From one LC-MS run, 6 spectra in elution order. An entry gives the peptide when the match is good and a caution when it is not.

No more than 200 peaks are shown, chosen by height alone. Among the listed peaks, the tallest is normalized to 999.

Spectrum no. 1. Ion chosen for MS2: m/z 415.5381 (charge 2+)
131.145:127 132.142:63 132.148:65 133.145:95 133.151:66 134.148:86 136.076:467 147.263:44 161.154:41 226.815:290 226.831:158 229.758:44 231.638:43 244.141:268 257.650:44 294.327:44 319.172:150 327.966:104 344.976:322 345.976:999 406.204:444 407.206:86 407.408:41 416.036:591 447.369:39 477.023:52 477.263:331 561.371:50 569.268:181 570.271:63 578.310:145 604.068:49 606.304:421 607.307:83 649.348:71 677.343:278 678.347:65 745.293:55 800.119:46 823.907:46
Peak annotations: none made
Leading candidate: unknown
Neutral mass: 829.062 Da

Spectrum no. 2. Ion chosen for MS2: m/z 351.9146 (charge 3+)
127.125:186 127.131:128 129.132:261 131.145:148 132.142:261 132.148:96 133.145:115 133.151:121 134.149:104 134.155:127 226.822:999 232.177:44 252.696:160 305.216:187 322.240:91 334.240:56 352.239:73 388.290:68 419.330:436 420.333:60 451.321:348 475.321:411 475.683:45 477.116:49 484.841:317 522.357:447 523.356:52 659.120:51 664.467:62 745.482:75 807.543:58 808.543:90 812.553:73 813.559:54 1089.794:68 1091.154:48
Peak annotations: none made
Leading candidate: no reliable match
Neutral mass: 1052.722 Da

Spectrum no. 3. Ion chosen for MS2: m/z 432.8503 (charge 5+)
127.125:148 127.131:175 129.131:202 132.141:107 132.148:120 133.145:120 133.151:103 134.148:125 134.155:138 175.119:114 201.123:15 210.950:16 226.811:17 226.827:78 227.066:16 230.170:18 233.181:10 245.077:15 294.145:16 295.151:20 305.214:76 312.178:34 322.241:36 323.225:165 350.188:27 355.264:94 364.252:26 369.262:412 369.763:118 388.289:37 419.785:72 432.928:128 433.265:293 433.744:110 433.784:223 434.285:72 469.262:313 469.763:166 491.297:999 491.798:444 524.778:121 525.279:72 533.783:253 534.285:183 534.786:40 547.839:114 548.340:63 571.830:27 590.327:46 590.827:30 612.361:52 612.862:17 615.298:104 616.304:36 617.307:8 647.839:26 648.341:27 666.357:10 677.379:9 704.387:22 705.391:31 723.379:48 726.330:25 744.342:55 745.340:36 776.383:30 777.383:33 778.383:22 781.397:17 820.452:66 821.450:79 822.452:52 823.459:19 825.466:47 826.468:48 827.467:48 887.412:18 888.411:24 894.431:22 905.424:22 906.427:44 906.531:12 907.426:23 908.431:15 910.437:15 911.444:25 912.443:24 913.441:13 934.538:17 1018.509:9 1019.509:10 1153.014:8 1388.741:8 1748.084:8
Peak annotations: none made
Leading candidate: unknown
Neutral mass: 2159.215 Da

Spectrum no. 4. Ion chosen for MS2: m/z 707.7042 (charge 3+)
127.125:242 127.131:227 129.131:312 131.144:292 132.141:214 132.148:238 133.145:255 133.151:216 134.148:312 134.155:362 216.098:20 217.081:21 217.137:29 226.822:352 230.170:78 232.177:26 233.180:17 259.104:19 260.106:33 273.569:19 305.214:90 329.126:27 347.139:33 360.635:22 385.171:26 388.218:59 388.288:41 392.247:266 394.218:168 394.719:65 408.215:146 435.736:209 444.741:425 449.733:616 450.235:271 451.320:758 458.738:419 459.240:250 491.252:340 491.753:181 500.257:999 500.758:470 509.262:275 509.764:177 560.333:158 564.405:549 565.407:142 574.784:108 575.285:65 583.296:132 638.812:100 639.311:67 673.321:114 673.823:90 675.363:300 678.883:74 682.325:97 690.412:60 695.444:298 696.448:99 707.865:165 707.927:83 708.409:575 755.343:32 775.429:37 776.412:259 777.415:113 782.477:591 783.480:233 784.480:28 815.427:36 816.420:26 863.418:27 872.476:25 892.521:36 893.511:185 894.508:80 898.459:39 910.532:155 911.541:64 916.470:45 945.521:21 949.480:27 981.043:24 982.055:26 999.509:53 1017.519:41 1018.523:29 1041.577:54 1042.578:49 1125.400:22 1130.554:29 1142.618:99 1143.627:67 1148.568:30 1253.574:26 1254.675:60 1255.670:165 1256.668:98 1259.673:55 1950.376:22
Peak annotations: none made
Leading candidate: unassigned
Neutral mass: 2120.091 Da

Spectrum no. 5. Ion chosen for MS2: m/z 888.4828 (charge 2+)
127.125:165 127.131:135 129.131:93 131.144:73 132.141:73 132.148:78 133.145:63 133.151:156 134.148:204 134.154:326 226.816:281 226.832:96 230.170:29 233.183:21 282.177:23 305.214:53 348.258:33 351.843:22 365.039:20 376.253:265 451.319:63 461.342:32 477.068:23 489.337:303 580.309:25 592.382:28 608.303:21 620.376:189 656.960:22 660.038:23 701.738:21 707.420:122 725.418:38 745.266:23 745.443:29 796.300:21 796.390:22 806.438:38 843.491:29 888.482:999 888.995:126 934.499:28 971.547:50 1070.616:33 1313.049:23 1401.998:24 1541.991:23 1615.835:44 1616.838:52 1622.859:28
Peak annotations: none made
Leading candidate: no confident match
Neutral mass: 1774.951 Da

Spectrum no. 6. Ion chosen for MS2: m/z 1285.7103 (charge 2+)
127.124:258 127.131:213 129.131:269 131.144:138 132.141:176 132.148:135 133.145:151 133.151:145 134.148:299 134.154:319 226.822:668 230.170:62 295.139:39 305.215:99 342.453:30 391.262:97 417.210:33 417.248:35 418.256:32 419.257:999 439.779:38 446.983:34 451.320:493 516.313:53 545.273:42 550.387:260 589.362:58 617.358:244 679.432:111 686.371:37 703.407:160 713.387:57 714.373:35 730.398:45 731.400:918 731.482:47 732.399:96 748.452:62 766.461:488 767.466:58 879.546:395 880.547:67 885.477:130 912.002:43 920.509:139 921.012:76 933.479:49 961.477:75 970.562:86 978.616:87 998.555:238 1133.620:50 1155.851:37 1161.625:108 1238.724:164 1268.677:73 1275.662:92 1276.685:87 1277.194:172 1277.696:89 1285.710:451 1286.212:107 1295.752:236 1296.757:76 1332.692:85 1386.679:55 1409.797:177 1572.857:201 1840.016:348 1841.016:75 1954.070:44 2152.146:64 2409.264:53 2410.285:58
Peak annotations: y(1) +K[+304.2071] (451.320) | y(2) +V (550.387) | y(3) +E (679.432) | y(4) +S (766.461) | y(5) +I (879.546) | y(6) +V (978.616) | y(8) +PY (1238.724) | y(9) +G (1295.752) | y(10) +N (1409.797) | y(11) +Y (1572.857) | y(14) +PGL (1840.016) | y(14)^2+ (920.509) | y(15) +N (1954.070) | y(17) +PT (2152.146) | b(1) +[+304.2071]-N (419.257) | b(2) +P (516.313) | b(3) +T (617.358) | b(4) +N (731.400) | b(6) +PG (885.477) | b(7) +L (998.555) | b(8) +Y (1161.625) | b(9) +N (1275.662) | b(10) +G (1332.692) | y(4)-H2O (748.452) | y(14)-NH3^2+ (912.002) | b(4)-H2O (713.387) | b(4)-NH3 (714.373) | a(1) (391.262) | a(3) (589.362) | a(4) (703.407) | a(7) (970.562) | a(8) (1133.620) | parent-NH3^2+ (1277.194) | parent^2+ (1285.710) | internal GPYV (417.210) | internal PGLYN (545.273) | cleaved tag (305.215) | tag reporter (127.124) | tag reporter (127.131) | tag reporter (129.131) | tag reporter (131.144) | tag reporter (132.141) | tag reporter (132.148) | tag reporter (133.145) | tag reporter (133.151) | tag reporter (134.148) | tag reporter (134.154) | b(4) M+1 (732.399) | y(4) M+1 (767.466) | y(5) M+1 (880.547) | y(14)^2+ M+1 (921.012) | parent-NH3^2+ M+1 (1277.696) | parent^2+ M+1 (1286.212) | y(9) M+1 (1296.757) | y(14) M+1 (1841.016)
Leading candidate: [+304.2071]-NPTNPGLYNGPYVISEVK[+304.2071] 0.99
PTMs: a TMTpro tag on the N-terminus and a TMTpro tag on K18; Calculated monoisotopic mass: 2569.4037 Da; Error: +0.9 ppm; Neutral mass: 2569.406 Da

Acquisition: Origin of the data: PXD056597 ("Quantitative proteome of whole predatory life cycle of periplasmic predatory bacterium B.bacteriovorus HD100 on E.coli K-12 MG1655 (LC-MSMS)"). The biological material was derived from Bdellovibrio bacteriovorus HD100. The sample: strain: HD100 and K-12 MG1655; material: cell pellet; genotype: wild type; medium: Ca/HEPES buffer. Peptides were produced with trypsin as the protease. The instrument in this experiment was Orbitrap Fusion Lumos.